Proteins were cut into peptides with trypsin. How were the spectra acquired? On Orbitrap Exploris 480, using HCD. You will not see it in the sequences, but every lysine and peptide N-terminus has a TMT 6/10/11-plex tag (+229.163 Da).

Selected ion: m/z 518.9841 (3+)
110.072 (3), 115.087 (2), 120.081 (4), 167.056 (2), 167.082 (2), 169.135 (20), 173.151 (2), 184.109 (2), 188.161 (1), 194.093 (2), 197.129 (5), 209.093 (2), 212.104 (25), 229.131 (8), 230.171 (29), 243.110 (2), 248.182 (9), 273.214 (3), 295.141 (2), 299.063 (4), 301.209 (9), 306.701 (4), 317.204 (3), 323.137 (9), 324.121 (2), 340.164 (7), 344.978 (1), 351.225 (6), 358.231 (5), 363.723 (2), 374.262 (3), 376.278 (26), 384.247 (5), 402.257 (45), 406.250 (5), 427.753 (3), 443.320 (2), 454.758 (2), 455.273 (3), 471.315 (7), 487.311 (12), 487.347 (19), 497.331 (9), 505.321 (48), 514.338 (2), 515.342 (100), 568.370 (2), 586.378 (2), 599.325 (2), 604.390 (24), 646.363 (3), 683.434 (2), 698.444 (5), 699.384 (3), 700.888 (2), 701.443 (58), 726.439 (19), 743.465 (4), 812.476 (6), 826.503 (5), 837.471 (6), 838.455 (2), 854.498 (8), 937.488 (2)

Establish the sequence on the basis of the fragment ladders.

The precursor has m/z 518.9841 and charge 3+, which gives a neutral mass of 1553.930 Da.

y ions, from the C-terminus, starting at water plus a proton (19.018):
y1 376.278: +357.260 = K(+229.16)
y2 505.321: +129.043 = E
y3 604.390: +99.069 = V
y4 701.443: +97.053 = P
Mass difference, last y ion to MH+: 853.49 = an unresolved gap

b fragments, read from the N-terminus, starting with one proton (1.007):
b1 301.209: +300.202 = A with the terminal +229.16
b2 402.257: +101.048 = T
b3 515.342: +113.085 = L/I
b5 726.439: +211.097 = maybe N + P; order not shown
b6 854.498: +128.059 = Q

The steps fix ATL[211.097 Da]QPVEK, where a mass stands for residues that they leave open. L is written for L/I.

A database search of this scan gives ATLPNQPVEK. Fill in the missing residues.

211.097 Da is PN, whose residues add up to 211.096.
Whole peptide: calculated 1553.918 Da, measured 1553.930.

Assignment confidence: 99%
Peaks accounted for: 169.14 (internal-PV-CO), 184.11 (internal-PN-CO), 197.13 (internal-PV), 212.10 (internal-PN), 230.17 (whole tag), 243.11 (internal-NQ), 273.21 (a1), 301.21 (b1), 340.16 (internal-PNQ), 351.23 (y4 2+), 374.26 (a2), 376.28 (y1), 384.25 (b2-H2O), 402.26 (b2), 406.25 (y5-H2O 2+), 487.31 (y2-H2O), 487.35 (a3), 497.33 (b3-H2O), 505.32 (y2), 515.34 (b3), 586.38 (y3-H2O), 604.39 (y3), 683.43 (y4-H2O), 698.44 (a5), 701.44 (y4), 726.44 (b5), 812.48 (y5-NH3), 826.50 (a6), 837.47 (b6-NH3), 854.50 (b6)